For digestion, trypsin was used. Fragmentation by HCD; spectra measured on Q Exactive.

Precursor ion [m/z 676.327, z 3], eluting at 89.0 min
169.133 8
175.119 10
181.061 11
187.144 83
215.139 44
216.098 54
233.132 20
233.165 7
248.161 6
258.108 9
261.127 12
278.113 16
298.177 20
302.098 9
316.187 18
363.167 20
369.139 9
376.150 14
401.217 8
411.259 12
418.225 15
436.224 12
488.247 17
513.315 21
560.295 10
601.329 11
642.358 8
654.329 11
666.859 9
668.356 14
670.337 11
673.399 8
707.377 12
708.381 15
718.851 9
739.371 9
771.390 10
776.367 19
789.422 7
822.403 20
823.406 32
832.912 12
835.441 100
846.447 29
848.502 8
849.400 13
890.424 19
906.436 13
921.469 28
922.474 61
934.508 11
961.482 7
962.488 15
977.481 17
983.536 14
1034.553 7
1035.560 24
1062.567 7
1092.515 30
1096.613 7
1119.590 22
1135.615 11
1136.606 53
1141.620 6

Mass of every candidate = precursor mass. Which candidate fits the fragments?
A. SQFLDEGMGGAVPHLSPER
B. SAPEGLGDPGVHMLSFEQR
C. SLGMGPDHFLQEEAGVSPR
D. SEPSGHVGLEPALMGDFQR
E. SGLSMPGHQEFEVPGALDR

Pick A, SQFLDEGMGGAVPHLSPER.

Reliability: 99%
Marked peaks:
| m/z | ion |
|---|---|
| 175.119 | y1 |
| 401.217 | y3 |
| 488.247 | y4 |
| 601.329 | y5 |
| 835.441 | y7 |
| 418.225 | y7 2+ |
| 934.508 | y8 |
| 1062.567 | y10 |
| 1119.590 | y11 |
| 560.295 | y11 2+ |
| 654.329 | y13 2+ |
| 718.851 | y14 2+ |
| 776.367 | y15 2+ |
| 832.912 | y16 2+ |
| 906.436 | y17 2+ |
| 216.098 | b2 |
| 363.167 | b3 |
| 298.177 | int. LSP |
| 302.098 | int. DEG |
Likely interfering peptide: TLTIVDTGIGMTK [z=2] - b2 215.139, y2 248.161, b3 316.187, y4 436.224, y7 707.377, y8 822.403, y9 921.469, y10 1034.553